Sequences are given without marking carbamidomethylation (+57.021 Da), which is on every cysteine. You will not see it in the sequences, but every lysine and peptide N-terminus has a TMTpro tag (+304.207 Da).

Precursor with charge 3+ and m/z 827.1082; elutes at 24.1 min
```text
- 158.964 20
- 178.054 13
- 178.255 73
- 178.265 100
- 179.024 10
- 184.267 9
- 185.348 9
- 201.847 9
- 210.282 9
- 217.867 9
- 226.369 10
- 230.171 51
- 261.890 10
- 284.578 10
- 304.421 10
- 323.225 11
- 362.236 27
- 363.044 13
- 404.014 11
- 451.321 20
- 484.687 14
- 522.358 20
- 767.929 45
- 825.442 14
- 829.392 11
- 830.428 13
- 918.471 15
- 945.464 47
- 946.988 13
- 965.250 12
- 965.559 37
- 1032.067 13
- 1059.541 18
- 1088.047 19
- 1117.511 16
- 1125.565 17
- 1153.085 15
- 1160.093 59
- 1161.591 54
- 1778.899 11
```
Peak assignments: 362.236 = b1+, 451.321 = y1+, 522.358 = y2+, 767.929 = y12++, 825.442 = y13++, 830.428 = b6+, 918.471 = y15++, 945.464 = b7+, 946.988 = y16++, 965.559 = y7+, 1059.541 = y18++, 1117.511 = b9+, 1778.899 = y14+
Peptide call: GPQGGEDGDRLQPSSTAAK
ID confidence: very strong
Modified residues: only the fixed ones | Calculated monoisotopic mass: 2478.2960 Da | Precursor error: +2.7 ppm | Cleavages seen: 10 of 18 | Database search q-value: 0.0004 | From protein: Corrinoid adenosyltransferase MMAB (Mmab, Q9D273) | Position in protein: 30-48 | Taxon: Mus musculus

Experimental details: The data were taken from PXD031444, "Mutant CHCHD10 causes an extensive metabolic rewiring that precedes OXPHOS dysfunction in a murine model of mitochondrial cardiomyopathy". The sample comes from Mus musculus. Recorded for this sample: material: heart. The peptides result from digestion with trypsin. For these measurements the instrument was Orbitrap Fusion Lumos and fragmentation was done by HCD.